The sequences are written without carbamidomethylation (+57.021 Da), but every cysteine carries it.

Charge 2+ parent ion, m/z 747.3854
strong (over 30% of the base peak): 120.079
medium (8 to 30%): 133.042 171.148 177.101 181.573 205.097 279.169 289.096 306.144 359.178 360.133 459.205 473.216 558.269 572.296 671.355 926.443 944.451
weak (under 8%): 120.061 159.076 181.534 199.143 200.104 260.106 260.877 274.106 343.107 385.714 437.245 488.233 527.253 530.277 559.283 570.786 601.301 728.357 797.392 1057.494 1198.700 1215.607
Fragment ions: [(279.169, "y2+ +FL"), (437.245, "y4+ +TG"), (199.143, "b2+ +VV"), (359.178, "b3+ +C"), (558.269, "b5+ +QA"), (671.355, "b6+ +L"), (944.451, "b9+ +GSE"), (1215.607, "b12+ +ITG"), (797.392, "b8-H2O+"), (926.443, "b9-H2O+"), (171.148, "a2+"), (530.277, "a5+"), (159.076, "int(TG)"), (177.101, "int(GF-CO)"), (200.104, "int(QA)"), (205.097, "int(GF)"), (260.106, "int(VC)"), (289.096, "int(CQ)"), (306.144, "int(TGF)"), (360.133, "int(CQA)"), (459.205, "int(VCQA)"), (473.216, "int(CQAL)"), (120.079, "imm. F"), (133.042, "imm. C(cam)")]
Sequence: VVCQALGSEITGFL - 99%
Modifications: only the fixed ones
Chemical formula: C66H108N16O21S
Calculated monoisotopic mass: 1492.7596 Da
Share of listed intensity explained: 80%
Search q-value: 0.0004

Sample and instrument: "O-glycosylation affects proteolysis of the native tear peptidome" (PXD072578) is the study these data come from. Biological source: Homo sapiens. Endogenous (native) tear fluid peptides were profiled to characterise circulating O-glycopeptides and how O-glycan proximity affects proteolytic cleavage. Tear fluid from two individual donors and one pooled sample was analysed label-free without enzymatic digestion. The sample: material: tear fluid; extract: endogenous peptides (10 kDa filtrate). Protease treatment was omitted before the peptides were measured. Mass spectrometer Orbitrap Eclipse, fragmentation HCD.